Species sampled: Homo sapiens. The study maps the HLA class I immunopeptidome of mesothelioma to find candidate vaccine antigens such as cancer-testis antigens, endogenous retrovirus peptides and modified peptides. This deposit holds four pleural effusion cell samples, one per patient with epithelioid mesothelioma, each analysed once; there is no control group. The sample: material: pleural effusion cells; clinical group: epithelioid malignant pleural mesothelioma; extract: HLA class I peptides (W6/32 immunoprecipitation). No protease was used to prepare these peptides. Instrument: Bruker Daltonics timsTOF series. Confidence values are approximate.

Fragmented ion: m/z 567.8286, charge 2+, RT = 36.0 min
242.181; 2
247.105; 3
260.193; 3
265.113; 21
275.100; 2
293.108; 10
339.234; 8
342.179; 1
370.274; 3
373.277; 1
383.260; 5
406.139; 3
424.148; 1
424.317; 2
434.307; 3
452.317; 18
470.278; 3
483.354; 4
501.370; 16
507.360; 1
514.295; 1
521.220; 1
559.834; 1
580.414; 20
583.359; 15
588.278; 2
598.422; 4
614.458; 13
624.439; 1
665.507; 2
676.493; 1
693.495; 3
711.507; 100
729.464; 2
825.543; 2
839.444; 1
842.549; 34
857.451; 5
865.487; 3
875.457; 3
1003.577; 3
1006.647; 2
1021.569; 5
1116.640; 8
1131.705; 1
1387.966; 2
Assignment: EYMPIKLKI - confident, 99%
Share of listed intensity explained: 79% | Cleavages seen: 7 of 8 | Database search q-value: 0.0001 | Protein: Protein strawberry notch homolog 1 (SBNO1, A3KN83) | Species: Homo sapiens | Order not fixed by the main ion series: E1-Y2
Annotation: 242.181 y2-H2O; 260.193 y2; 265.113 a2; 275.100 b2-H2O; 293.108 b2; 339.234 int PIK; 342.179 int MPI; 370.274 int KLK; 373.277 y3; 406.139 b3-H2O; 424.148 b3; 452.317 int PIKL; 470.278 int MPIK; 483.354 y4-H2O; 501.370 y4; 580.414 int PIKLK; 614.458 y5; 711.507 y6; 842.549 y7; 857.451 b7-H2O; 875.457 b7; 1003.577 b8